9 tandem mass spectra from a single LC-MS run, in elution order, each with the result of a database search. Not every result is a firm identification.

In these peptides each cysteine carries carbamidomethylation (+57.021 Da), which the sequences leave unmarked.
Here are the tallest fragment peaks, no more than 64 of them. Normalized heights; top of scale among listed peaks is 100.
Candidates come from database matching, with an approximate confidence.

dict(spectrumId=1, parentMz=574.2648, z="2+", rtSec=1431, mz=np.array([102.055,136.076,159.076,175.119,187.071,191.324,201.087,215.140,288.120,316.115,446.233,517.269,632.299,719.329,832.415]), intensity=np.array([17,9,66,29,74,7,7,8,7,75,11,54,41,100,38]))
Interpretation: DAELSN[+0.9840]AAAER (prob. 99%)
PTMs: deamidation on N6
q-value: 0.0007
Residues whose order the peaks leave open: D1-A2, A8-E10
What each peak is:
* 175.119 = y1
* 446.233 = y4
* 517.269 = y5
* 632.299 = y6
* 719.329 = y7
* 832.415 = y8
* 187.071 = b2
* 316.115 = b3
* 159.076 = a2
* 288.120 = a3
* 201.087 = AE internal
* 102.055 = imm E

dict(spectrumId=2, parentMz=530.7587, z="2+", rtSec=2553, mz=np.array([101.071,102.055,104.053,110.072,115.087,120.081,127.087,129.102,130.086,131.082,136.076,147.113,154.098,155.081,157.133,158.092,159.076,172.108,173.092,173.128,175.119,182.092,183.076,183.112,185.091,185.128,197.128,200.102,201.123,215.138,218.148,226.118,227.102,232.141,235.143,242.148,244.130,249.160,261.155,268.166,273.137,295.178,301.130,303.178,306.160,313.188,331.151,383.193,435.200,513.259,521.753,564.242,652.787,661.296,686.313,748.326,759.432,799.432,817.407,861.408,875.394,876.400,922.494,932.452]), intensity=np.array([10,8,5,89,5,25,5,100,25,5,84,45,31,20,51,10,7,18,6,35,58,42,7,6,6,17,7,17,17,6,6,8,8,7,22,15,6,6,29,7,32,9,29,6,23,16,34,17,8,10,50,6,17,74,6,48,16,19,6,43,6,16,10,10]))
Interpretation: no reliable match

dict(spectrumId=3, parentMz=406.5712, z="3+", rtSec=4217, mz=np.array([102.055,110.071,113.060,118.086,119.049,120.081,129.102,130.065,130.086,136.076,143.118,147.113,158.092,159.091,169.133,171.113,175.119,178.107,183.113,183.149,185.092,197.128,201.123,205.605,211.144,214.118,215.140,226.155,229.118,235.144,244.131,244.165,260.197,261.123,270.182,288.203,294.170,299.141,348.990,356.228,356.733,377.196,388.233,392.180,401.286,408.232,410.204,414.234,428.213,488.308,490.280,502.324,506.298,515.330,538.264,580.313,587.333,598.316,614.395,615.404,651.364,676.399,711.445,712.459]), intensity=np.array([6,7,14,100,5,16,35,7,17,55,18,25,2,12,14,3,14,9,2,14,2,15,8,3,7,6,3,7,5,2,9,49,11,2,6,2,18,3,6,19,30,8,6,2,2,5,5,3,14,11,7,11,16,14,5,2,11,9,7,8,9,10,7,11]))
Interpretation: KDPSIGIVYPK with an M+1 precursor (prob. 99%)
PTMs: none
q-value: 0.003
Residues whose order the peaks leave open: K1-D2, P3-S4, V8-Y9
What each peak is:
* 147.113 = y1
* 244.165 = y2
* 506.298 = y4
* 676.399 = y6
* 244.131 = b2
* 428.213 = b4
* 598.316 = b6
* 129.102 = y1-H2O
* 130.086 = y1-NH3
* 226.155 = y2-H2O
* 410.204 = b4-H2O
* 205.605 = b4-H2O²⁺
* 580.313 = b6-H2O
* 270.182 = GIV internal
* 136.076 = imm Y

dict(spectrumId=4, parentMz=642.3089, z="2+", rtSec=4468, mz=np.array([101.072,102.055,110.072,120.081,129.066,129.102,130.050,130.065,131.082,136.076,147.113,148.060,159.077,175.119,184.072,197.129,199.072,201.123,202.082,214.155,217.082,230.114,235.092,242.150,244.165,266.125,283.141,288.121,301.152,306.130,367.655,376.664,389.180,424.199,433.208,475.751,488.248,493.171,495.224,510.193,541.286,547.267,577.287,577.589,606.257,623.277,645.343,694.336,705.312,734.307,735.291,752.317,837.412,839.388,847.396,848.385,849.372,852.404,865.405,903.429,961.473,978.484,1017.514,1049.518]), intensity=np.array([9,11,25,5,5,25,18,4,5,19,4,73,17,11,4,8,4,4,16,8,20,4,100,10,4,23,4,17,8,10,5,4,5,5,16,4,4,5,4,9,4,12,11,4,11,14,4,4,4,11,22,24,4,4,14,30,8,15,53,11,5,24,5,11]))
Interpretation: QEDHIELIASE (prob. 99%)
PTMs: none
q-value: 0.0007
Residues whose order the peaks leave open: Q1-H4
What each peak is:
* 148.060 = y1
* 235.092 = y2
* 306.130 = y3
* 510.193 = b4
* 623.277 = b5
* 752.317 = b6
* 376.664 = b6²⁺
* 865.405 = b7
* 433.208 = b7²⁺
* 978.484 = b8
* 1049.518 = b9
* 130.050 = y1-H2O
* 217.082 = y2-H2O
* 288.121 = y3-H2O
* 493.171 = b4-NH3
* 606.257 = b5-NH3
* 734.307 = b6-H2O
* 735.291 = b6-NH3
* 367.655 = b6-H2O²⁺
* 847.396 = b7-H2O
* 848.385 = b7-NH3
* 424.199 = b7-H2O²⁺
* 961.473 = b8-NH3
* 101.072 = a1
* 230.114 = a2
* 837.412 = a7
* 131.082 = AS-CO internal
* 159.077 = AS internal
* 102.055 = imm E
* 110.072 = imm H

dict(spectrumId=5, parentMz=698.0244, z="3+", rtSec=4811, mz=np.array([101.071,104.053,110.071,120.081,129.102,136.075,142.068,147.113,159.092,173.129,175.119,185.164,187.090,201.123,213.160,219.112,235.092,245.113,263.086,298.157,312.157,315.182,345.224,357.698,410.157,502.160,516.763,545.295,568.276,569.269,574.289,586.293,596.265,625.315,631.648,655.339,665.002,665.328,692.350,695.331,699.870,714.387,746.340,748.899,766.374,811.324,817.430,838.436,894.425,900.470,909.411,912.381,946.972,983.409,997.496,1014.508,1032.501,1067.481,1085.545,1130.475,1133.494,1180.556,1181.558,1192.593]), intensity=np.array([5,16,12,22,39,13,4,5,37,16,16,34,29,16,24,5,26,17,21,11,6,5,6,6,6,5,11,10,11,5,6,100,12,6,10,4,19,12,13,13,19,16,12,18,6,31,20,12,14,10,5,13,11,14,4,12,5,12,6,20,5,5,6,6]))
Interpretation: unassigned

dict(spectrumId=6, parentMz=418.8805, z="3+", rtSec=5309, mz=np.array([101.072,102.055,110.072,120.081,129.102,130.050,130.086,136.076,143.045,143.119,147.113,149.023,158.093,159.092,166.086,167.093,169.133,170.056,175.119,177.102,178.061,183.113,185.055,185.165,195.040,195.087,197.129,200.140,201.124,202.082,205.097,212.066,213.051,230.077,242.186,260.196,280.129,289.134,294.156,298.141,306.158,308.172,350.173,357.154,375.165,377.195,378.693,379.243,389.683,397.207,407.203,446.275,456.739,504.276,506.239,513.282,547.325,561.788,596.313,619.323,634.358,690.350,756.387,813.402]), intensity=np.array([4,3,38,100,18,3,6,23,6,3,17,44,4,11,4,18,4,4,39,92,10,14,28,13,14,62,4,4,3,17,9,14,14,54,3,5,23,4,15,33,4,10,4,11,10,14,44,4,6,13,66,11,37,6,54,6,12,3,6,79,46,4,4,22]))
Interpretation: DNIVGHIE[+14.0157]GMR (prob. 35%)
What each peak is:
* 175.119 = y1
* 306.158 = y2
* 506.239 = y4
* 619.323 = y5
* 756.387 = y6
* 378.693 = y6²⁺
* 813.402 = y7
* 407.203 = y7²⁺
* 456.739 = y8²⁺
* 513.282 = y9²⁺
* 230.077 = b2
* 158.093 = y1-NH3
* 289.134 = y2-NH3
* 504.276 = y9-H2O²⁺
* 561.788 = y10-NH3²⁺
* 212.066 = b2-H2O
* 213.051 = b2-NH3
* 202.082 = a2
* 167.093 = GH-CO internal
* 195.087 = GH internal
* 294.156 = VGH internal
* 308.172 = GHI internal
* 110.072 = imm H

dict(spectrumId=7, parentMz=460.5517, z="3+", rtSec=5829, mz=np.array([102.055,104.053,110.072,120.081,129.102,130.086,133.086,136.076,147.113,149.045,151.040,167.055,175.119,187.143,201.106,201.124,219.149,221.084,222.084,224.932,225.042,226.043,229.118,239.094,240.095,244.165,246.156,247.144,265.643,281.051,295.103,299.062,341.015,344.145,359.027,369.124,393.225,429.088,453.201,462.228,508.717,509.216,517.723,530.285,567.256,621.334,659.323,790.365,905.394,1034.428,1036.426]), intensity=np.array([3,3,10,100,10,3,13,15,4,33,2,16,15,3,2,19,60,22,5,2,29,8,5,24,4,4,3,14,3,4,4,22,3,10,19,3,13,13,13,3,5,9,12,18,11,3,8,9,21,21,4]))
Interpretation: unassigned

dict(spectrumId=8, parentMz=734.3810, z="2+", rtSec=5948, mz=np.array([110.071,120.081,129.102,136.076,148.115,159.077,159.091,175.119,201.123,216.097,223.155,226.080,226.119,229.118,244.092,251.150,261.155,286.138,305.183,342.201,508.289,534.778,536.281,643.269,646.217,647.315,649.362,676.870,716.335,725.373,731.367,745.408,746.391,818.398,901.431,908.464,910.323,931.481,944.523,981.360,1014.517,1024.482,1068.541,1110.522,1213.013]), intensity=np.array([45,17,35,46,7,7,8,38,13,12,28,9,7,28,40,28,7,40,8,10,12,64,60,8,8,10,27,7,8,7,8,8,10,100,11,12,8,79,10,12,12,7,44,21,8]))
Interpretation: DGLLHISEIANER with an M+1 precursor (prob. 90%)
PTMs: none
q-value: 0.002
Residues whose order the peaks leave open: D1-L3, E8-E12
What each peak is:
* 175.119 = y1
* 731.367 = y6
* 818.398 = y7
* 931.481 = y8
* 1068.541 = y9
* 534.778 = y9²⁺
* 286.138 = b3
* 536.281 = b5
* 649.362 = b6
* 508.289 = a5
* 725.373 = prec-NH3²⁺
* 201.123 = IS internal
* 216.097 = NE-CO internal
* 223.155 = LH-CO internal
* 226.080 = NE-H2O internal
* 244.092 = NE internal
* 251.150 = LH internal
* 110.071 = imm H

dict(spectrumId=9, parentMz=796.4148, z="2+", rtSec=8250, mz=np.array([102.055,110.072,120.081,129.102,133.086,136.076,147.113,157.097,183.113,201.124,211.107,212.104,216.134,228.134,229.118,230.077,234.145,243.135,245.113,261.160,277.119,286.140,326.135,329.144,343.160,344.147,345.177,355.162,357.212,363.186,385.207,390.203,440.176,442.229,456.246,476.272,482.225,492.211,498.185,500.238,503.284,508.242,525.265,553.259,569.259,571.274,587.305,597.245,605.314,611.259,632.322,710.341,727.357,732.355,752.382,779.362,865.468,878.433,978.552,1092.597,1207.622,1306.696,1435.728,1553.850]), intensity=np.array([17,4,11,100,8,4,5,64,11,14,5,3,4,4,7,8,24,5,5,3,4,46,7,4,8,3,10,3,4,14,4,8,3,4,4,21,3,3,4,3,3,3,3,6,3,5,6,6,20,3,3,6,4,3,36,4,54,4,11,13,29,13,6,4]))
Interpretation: GVEVDNILFELESK (prob. 99%)
PTMs: none
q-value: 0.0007
Residues whose order the peaks leave open: G1-V2
What each peak is:
* 147.113 = y1
* 234.145 = y2
* 363.186 = y3
* 476.272 = y4
* 605.314 = y5
* 752.382 = y6
* 865.468 = y7
* 978.552 = y8
* 1092.597 = y9
* 1207.622 = y10
* 1306.696 = y11
* 1435.728 = y12
* 157.097 = b2
* 286.140 = b3
* 385.207 = b4
* 500.238 = b5
* 727.357 = b7
* 216.134 = y2-H2O
* 345.177 = y3-H2O
* 587.305 = y5-H2O
* 482.225 = b5-H2O
* 597.245 = b6-NH3
* 710.341 = b7-NH3
* 129.102 = a2
* 357.212 = a4
* 201.124 = VE-CO internal
* 211.107 = VE-H2O internal
* 228.134 = NI internal
* 229.118 = VE internal
* 230.077 = DN internal
* 243.135 = EL internal
* 261.160 = LF internal
* 277.119 = FE internal
* 326.135 = EVD-H2O internal
* 329.144 = VDN internal
* 343.160 = DNI internal
* 344.147 = EVD internal
* 390.203 = LFE internal
* 442.229 = VDNI internal
* 456.246 = DNIL internal
* 503.284 = ILFE internal
* 102.055 = imm E
* 120.081 = imm F

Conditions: Digestion was done with trypsin. The instrument was Q Exactive HF, and the fragmentation method was HCD.